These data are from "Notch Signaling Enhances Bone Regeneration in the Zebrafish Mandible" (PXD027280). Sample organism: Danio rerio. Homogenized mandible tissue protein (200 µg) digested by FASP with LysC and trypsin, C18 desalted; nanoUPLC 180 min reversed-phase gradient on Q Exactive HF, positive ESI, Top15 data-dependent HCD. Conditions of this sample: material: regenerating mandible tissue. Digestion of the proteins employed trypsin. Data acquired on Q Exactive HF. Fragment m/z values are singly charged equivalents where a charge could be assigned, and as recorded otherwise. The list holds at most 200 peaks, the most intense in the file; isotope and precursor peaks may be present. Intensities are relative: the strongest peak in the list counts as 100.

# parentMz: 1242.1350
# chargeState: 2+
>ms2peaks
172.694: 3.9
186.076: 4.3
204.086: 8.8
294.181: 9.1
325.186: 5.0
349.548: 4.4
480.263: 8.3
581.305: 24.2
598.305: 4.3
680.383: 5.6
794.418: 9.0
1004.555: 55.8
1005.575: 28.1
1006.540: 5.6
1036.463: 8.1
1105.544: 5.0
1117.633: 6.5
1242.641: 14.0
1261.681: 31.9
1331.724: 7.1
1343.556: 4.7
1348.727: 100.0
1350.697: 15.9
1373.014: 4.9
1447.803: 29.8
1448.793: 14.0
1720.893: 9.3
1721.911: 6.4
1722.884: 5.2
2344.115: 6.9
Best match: GSFTQLEC(cam)LVSGSLPINVTWFK (prob. 0.99)
Theoretical neutral mass: 2482.2566 Da | Bonds covered: 11 of 21 | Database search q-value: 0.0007 | Protein match: Titin isoform X1 (ttn.2, A0AC58GHF7)
Peak labels: y2 (294.181); PIN internal (325.186); y3 (480.263); y4 (581.305); y5 (680.383); y6 (794.418); y8 (1004.555); b9 (1036.463); y9 (1117.633); y11 (1261.681); y12-NH3 (1331.724); y12 (1348.727); y13 (1447.803); y15 (1720.893); y15 M+1 (1721.911)